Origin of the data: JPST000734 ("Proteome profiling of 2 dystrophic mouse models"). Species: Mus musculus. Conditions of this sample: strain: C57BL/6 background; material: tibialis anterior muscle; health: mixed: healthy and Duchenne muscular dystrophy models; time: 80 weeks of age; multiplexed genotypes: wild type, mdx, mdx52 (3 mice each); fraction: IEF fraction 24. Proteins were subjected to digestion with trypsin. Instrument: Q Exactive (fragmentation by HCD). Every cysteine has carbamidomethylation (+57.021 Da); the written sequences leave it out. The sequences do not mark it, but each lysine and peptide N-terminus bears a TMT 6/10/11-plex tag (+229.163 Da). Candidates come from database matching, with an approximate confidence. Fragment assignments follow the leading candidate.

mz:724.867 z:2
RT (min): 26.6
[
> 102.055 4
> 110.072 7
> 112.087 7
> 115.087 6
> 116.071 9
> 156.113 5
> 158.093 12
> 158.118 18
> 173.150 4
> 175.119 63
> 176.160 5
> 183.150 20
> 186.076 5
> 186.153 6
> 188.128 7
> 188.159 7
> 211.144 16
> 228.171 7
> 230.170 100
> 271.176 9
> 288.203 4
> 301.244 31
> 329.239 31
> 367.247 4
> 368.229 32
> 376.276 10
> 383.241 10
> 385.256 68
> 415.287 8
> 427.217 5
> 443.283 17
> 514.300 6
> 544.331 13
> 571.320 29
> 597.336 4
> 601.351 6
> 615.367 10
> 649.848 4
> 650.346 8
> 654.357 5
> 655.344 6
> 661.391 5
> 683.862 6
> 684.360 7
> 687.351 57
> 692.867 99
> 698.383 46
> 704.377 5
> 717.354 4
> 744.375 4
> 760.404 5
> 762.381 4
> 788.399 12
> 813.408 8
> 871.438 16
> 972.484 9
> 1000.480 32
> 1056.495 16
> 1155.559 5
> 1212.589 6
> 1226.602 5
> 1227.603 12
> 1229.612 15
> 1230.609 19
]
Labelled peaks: 175.119 -> y(1); 288.203 -> y(2); 385.256 -> y(3); 514.300 -> y(4); 762.381 -> y(6); 329.239 -> b(1); 443.283 -> b(2); 687.351 -> b(4); 788.399 -> b(5); 158.093 -> y(1)-NH3; 271.176 -> y(2)-NH3; 367.247 -> y(3)-H2O; 368.229 -> y(3)-NH3; 597.336 -> y(5)-CH4SO; 698.383 -> y(6)-CH4SO; 744.375 -> y(6)-H2O; 813.408 -> y(7)-CH4SO; 1056.495 -> y(9)-CH4SO; 871.438 -> b(6)-CH4SO; 1000.480 -> b(7)-CH4SO; 301.244 -> a(1); 415.287 -> a(2); 544.331 -> a(3); 760.404 -> a(5); 692.867 -> prec-CH4SO++; 102.055 -> imm. E; 112.087 -> imm. R-NH3; 230.170 -> cleaved tag
Suggested sequence: VNEDTM[Oxidation]EPLR
Probability: 0.99
Mods: oxidation on M6; Chemical formula: C57[13C]4H102N15[15N]O22S; Theoretical neutral mass: 1447.7180 Da; Organism: Mus musculus; Observed mass: 1447.719 Da